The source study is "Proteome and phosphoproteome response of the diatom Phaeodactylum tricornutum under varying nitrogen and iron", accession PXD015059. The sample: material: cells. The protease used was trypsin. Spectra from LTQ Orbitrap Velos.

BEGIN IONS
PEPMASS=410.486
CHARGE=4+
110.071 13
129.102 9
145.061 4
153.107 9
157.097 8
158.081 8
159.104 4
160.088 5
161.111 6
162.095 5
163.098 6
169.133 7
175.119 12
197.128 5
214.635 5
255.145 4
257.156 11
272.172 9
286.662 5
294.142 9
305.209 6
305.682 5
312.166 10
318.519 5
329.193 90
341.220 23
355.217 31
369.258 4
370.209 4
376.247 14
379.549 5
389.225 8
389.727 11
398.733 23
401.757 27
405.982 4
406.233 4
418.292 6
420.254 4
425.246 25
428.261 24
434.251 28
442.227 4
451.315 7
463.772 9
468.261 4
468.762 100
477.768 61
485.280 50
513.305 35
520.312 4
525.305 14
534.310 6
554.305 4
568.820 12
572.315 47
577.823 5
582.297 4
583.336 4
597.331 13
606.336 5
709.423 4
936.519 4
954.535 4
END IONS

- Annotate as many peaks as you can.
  {"110.071": "imm(H)", "129.102": "GV-CO internal", "145.061": "SG internal", "157.097": "GV internal", "169.133": "PV-CO internal", "175.119": "y1+", "197.128": "PV internal", "214.635": "y4++", "255.145": "y2-NH3+", "257.156": "b2++", "272.172": "y2+", "286.662": "y6++", "305.209": "tag ion", "305.682": "b3++", "312.166": "y3-NH3+", "329.193": "y3+", "355.217": "b4++", "376.247": "b1+", "389.727": "b5-H2O++", "398.733": "b5++", "405.982": "p-H2O++++", "406.233": "p-NH3++++", "425.246": "b6-H2O++", "428.261": "y4+", "434.251": "b6++", "442.227": "PVSAS internal", "468.261": "y5-NH3+", "468.762": "b7-H2O++", "477.768": "b7++", "485.280": "y5+", "513.305": "b2+", "525.305": "b8-H2O++", "534.310": "b8++", "554.305": "y6-H2O+", "568.820": "b9-H2O++", "572.315": "y6+", "577.823": "b9++", "597.331": "b10-H2O++", "606.336": "b10++", "709.423": "b4+", "936.519": "b7-H2O+", "954.535": "b7+"}

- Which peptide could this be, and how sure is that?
  (+304.21)-AHPVSASLSGVGPR
P(correct): 99%

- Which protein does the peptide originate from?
  Mitochondrial carrier (PTTT1_LOCUS53234, A0A8J9X8P5), residues 82 to 95.